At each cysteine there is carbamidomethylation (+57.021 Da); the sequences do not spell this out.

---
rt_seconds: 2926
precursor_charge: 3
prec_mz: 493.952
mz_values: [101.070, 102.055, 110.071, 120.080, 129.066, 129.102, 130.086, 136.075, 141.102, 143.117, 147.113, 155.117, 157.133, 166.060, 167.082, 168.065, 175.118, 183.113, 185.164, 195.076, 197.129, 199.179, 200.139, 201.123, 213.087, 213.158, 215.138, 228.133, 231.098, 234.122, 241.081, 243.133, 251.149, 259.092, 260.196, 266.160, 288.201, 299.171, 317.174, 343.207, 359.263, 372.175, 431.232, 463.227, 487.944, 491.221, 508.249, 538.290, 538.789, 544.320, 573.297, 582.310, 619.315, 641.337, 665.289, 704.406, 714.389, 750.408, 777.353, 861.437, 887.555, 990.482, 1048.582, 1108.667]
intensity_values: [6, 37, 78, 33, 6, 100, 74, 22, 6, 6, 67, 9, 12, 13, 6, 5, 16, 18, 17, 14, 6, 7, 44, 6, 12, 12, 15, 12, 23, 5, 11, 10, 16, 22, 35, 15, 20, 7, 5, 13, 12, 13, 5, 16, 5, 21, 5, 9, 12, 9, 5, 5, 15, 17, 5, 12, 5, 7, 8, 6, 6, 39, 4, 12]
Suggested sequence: EELHKIEEIVLK (confident)
Mods: none
Formula: C67H114N16O21
Monoisotopic mass: 1478.8344 Da
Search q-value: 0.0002
Measured neutral mass: 1478.834 Da
Fragment ions: y1 = 147.11, y2 = 260.20, y3 = 359.26, y9 = 1108.67, b2 = 259.09, b3 = 372.18, b6 = 750.41, y1-H2O = 129.10, y1-NH3 = 130.09, b2-H2O = 241.08, b4-H2O = 491.22, b5-H2O = 619.32, b7-H2O = 861.44, b8-H2O = 990.48, a1 = 102.06, a2 = 231.10, precursor-H2O^3 = 487.94, int(IV-CO) = 185.16, int(IV) = 213.16, int(EL-CO) = 215.14, int(EL) = 243.13, int(LH) = 251.15, int(HK) = 266.16, imm. H = 110.07

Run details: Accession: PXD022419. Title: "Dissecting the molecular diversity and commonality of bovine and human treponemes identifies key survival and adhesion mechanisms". Protein digestion was performed with trypsin. Measured on Q Exactive.